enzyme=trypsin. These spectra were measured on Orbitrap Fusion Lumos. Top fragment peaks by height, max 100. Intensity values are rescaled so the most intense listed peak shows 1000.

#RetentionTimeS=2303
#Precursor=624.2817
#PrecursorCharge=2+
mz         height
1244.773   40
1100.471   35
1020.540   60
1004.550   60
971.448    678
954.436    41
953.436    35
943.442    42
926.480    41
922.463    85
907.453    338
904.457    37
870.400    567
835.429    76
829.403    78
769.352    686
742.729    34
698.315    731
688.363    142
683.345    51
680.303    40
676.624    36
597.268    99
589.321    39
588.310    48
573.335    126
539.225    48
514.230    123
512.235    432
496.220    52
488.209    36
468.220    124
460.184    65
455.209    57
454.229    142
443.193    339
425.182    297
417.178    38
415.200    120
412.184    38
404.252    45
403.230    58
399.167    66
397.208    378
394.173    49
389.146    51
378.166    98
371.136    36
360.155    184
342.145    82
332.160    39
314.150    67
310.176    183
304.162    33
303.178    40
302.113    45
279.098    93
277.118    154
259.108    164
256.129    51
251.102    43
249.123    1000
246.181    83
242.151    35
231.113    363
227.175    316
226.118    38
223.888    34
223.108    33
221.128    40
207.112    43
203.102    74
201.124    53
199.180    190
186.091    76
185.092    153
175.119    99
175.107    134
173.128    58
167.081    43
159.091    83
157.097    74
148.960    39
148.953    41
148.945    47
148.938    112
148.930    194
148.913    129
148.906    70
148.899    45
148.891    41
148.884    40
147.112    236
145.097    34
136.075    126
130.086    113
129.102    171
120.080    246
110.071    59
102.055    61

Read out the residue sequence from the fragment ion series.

For precursor m/z 624.2817 and charge 2+: neutral mass 1246.549 Da.

y series from the C-terminal end, starting value H2O + H+ (19.018):
y1 147.112: +128.094 = K
y2 310.176: +163.064 = Y
y3 397.208: +87.032 = S
y4 512.235: +115.027 = D
y5 698.315: +186.080 = W
y6 769.352: +71.037 = A
y7 870.400: +101.048 = T
y8 971.448: +101.048 = T
Going from the last y ion to the whole peptide (MH+): 276.11 = possibly E + F (order not shown)

From the N-terminus, the b series, with one proton (1.007) as its origin:
b2 277.118: +276.111 = possibly E + F (order not shown)
b3 378.166: +101.048 = T

Reading, N- to C-terminus: (276.111 Da)TTAWDSYK (unresolved stretches are given as masses).

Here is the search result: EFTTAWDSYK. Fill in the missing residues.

EF accounts for the 276.111 gap (calc. 276.111).
Its calculated mass is 1246.551 Da, and the precursor gives 1246.549.

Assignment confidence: 99%
Peak identities: 249.123: a2 | 698.315: y5 | 769.352: y6 | 971.448: y8 | 870.400: y7 | 512.235: y4 | 397.208: y3 | 120.080: imm. F | 147.112: y1 | 360.155: b3-H2O | 310.176: y2 | 129.102: y1-H2O | 259.108: b2-H2O | 277.118: b2 | 185.092: TT-H2O internal | 175.107: TT-CO internal | 136.075: imm. Y | 130.086: y1-NH3 | 378.166: b3 | 159.091: imm. W | 203.102: TT internal | 460.184: AWDS internal | 102.055: a1 | 389.146: WDS internal | 302.113: WD internal | 251.102: SY internal | 954.436: y8-H2O isotope | 680.303: y5-H2O | 371.136: WDS-H2O internal | 953.436: y8-H2O | 223.108: SY-CO internal